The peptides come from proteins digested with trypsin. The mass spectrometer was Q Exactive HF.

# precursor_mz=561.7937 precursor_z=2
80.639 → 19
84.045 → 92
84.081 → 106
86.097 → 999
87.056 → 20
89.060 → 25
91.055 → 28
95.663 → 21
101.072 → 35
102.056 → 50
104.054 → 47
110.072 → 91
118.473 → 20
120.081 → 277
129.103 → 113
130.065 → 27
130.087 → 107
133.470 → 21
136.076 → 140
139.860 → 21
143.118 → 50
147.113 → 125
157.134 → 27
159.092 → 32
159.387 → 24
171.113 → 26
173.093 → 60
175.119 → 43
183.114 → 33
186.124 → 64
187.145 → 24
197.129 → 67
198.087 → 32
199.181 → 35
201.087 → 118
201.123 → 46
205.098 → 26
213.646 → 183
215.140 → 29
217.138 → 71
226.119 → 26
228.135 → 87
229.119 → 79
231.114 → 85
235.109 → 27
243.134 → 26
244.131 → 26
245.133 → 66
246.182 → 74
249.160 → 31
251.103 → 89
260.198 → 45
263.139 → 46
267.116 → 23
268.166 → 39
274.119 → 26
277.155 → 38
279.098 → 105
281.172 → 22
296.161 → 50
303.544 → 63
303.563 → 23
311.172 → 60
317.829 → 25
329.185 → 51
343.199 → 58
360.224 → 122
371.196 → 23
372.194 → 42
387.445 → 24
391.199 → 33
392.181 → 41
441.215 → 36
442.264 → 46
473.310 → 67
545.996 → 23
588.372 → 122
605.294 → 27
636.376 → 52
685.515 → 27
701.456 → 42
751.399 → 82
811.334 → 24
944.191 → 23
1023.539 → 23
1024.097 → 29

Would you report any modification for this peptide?
Yes, it has cyclisation to pyroglutamate on the N-terminus.

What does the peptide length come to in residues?
9 residues in total.

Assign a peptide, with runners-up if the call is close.
(-17.03)-QFIDYLNVK, 99%

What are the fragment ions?
a1 at 84.05, imm(K-NH3) at 84.08, imm(L/I) at 86.10, imm(N) at 87.06, imm(Q) at 101.07, imm(F) at 120.08, y1-H2O at 129.10, y1-NH3 at 130.09, imm(Y) at 136.08, y1 at 147.11, ID-CO internal at 201.12, LN internal at 228.14, ID internal at 229.12, a2 at 231.11, y2 at 246.18, YL-CO internal at 249.16, DY-CO internal at 251.10, YL internal at 277.16, DY internal at 279.10, y3-NH3 at 343.20, y3 at 360.22, b3 at 372.19, YLN internal at 391.20, IDY internal at 392.18, y4 at 473.31, y5 at 636.38, y6 at 751.40

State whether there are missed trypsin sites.
No, none.

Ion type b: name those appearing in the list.
b3.